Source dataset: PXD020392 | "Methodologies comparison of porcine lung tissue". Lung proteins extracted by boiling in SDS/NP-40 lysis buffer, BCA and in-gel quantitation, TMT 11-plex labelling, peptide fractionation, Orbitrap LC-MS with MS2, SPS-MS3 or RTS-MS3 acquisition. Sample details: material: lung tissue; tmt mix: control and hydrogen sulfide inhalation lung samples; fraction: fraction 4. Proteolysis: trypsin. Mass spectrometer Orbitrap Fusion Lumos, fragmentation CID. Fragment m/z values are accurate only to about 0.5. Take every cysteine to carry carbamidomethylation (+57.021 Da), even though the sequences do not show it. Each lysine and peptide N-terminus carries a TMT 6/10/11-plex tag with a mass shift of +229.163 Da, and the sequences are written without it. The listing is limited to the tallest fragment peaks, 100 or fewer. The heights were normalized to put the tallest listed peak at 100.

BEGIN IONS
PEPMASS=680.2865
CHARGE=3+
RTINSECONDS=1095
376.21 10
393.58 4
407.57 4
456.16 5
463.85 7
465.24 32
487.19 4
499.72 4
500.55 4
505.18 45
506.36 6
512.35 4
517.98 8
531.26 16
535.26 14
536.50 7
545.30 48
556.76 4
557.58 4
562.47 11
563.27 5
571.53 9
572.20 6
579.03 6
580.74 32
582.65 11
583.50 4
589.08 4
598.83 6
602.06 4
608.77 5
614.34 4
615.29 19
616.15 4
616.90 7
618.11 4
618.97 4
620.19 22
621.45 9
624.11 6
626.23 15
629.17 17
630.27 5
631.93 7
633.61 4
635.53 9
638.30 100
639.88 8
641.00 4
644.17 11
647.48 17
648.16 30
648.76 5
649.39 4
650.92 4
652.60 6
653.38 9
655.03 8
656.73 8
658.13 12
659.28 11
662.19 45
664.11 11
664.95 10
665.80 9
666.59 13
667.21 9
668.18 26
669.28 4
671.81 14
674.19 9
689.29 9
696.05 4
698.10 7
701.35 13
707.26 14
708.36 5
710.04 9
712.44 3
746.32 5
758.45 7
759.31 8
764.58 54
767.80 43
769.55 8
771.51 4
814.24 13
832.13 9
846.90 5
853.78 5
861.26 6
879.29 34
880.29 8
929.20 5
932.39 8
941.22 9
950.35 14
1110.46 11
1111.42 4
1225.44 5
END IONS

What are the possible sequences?
CDGDHDCADGSDEK (0.99)

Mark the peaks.
376.21 -> y1; 465.24 -> b6++; 505.18 -> y2; 506.36 -> y2 13C; 545.30 -> b7++; 580.74 -> b8++; 620.19 -> y3; 629.17 -> b9-H2O++; 638.30 -> b9++; 666.59 -> b10++; 674.19 -> p-H2O+++; 689.29 -> y4-H2O; 701.35 -> b11-H2O++; 707.26 -> y4; 708.36 -> y4 13C; 710.04 -> b11++; 746.32 -> y5-H2O; 767.80 -> b12++ or y12++; 814.24 -> b5; 832.13 -> b13++; 879.29 -> y6; 880.29 -> y6 13C; 929.20 -> b6; 950.35 -> y7; 1110.46 -> y8; 1111.42 -> y8 13C; 1225.44 -> y9

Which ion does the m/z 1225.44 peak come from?
What appears at m/z 1225.44 is y9, namely the last 9 residues (DCADGSDEK), charge 1+.